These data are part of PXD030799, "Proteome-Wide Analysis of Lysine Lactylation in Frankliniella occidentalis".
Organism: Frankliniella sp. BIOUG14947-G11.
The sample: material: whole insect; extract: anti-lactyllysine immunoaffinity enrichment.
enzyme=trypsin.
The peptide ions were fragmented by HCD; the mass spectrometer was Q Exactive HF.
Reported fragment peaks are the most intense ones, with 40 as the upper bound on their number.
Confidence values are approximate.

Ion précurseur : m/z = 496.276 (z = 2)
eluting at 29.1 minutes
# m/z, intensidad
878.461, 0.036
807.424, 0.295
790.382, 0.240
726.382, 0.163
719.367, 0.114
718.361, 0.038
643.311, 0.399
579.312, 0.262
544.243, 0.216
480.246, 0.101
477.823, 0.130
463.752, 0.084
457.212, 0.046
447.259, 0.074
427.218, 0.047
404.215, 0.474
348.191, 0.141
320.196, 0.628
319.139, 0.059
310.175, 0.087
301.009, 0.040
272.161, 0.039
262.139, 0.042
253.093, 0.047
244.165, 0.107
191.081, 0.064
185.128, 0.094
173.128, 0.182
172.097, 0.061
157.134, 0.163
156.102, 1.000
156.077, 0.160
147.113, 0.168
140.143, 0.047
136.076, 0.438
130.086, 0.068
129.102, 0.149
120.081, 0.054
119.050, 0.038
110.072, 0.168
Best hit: LAPK(+72.02)ESFK
Probability: 40%
Other candidates: n/a
Neutral mass: 990.537 Da
Explained peaks: 120.081 -> imm. F | 129.102 -> y1-H2O | 130.086 -> y1-NH3 | 147.113 -> y1 | 157.134 -> a2 | 185.128 -> b2 | 404.215 -> y6^2 | 427.218 -> internal PK(+72.02)E | 807.424 -> y6 | 878.461 -> y7